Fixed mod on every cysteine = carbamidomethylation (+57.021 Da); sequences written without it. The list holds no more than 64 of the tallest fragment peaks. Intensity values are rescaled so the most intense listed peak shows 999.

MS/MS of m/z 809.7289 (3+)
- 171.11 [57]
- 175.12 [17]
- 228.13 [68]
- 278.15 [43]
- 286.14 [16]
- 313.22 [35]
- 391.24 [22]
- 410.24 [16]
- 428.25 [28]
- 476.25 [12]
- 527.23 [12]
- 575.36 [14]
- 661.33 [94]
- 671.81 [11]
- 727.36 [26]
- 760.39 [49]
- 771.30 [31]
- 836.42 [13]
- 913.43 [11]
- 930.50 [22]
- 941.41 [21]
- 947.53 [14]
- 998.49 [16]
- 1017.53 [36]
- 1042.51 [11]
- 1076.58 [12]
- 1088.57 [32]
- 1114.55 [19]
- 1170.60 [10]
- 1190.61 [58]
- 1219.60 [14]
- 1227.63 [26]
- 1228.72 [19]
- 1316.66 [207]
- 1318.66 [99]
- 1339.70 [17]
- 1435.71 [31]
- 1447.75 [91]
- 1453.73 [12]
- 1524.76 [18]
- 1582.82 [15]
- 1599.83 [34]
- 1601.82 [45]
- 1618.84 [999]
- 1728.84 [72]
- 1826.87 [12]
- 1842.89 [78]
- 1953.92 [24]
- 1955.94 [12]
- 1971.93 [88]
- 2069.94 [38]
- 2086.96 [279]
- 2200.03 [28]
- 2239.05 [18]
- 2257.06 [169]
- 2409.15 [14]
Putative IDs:
- GLGLDENGFAHPMASGLVGQETAR - 99%
Mods: none
Formula: C103H163N31O35S
Source protein: RuvB-like helicase (NEMVEDRAFT_v1g186514, A7S760)
Position in protein: 23-46
Protein's organism: Nematostella vectensis
Observed mass: 2426.165 Da
Stretches of unproven order: G1-L2, G16-L17, G19-Q20, E21-A23
Annotated peaks: y20 (2086.96), y13 (1316.66), y22 (2257.06), y6 (661.33), y19 (1971.93), y18 (1842.89), y17 (1728.84), b3 (228.13), b2 (171.11), y7 (760.39), y20-NH3 (2069.94), y10 (1017.53), y11 (1088.57), y14-H2O (1435.71), y21 (2200.03), y14²⁺ (727.36), y19-H2O (1953.92), y9 (930.50), y15 (1524.76), y22-H2O (2239.05), y1 (175.12), GLD internal (286.14), y12 (1219.60), y16²⁺ (836.42), y14 (1453.73), y4 (476.25), y18-NH3²⁺ (913.43)

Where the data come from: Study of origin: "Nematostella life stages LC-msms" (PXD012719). Sample source (organism): Nematostella vectensis. Digest: trypsin. Spectrometer: Q Exactive. The software merged each recognised isotope cluster into one peak at charge 1.